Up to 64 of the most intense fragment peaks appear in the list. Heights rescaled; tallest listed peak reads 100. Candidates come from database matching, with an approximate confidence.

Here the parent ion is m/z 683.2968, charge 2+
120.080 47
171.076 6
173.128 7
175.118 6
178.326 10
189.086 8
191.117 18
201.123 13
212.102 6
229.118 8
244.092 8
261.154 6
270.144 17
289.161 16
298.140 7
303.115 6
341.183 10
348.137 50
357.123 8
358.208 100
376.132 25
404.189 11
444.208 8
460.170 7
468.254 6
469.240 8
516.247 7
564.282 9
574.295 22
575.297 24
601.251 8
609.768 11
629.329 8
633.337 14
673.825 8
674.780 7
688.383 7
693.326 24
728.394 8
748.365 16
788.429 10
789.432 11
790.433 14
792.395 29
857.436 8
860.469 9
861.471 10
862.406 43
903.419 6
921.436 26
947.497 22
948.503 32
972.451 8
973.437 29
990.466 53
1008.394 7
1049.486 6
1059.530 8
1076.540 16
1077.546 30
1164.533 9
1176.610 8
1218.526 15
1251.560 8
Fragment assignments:
m/z 261.154: y2 +NK
m/z 358.208: y3 +P
m/z 633.337: y5 +FQ
m/z 748.365: y6 +D
m/z 862.406: y7 +N
m/z 990.466: y8 +Q
m/z 1218.526: y9 +C(+125.05)
m/z 609.768: y9 2+
m/z 376.132: b2 +FC(+125.05)
m/z 1008.394: b7
m/z 341.183: y3-NH3
m/z 468.254: y4-H2O
m/z 469.240: y4-NH3
m/z 972.451: y8-H2O
m/z 973.437: y8-NH3
m/z 601.251: y9-NH3 2+
m/z 348.137: a2
m/z 674.780: precursor-NH3 2+
m/z 212.102: internal PN
m/z 357.123: internal C(+125.05)Q
m/z 120.080: imm F
Interpretation: FC(+125.05)QNDFQPNK
Probability: 99%
Calculated mass: 1364.5819 Da
Matched intensity: 47%
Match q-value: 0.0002
Another precursor seems to contribute: LSDQEVEEM(+15.99)IR, charge 2, m/z 682.82; its peaks: y1 175.118, b2 201.123, b4 444.208, y4 564.282, y5 693.326, y6 792.395, y7 921.436, y10 1251.560

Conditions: Species in the dataset: Yarrowia lipolytica and Rhodotorula toruloides. Recorded for this sample: strain: IFO0880; material: cells; method: label-free data-dependent acquisition, Orbitrap Fusion Lumos. Protease: trypsin. Fragmentation type: HCD.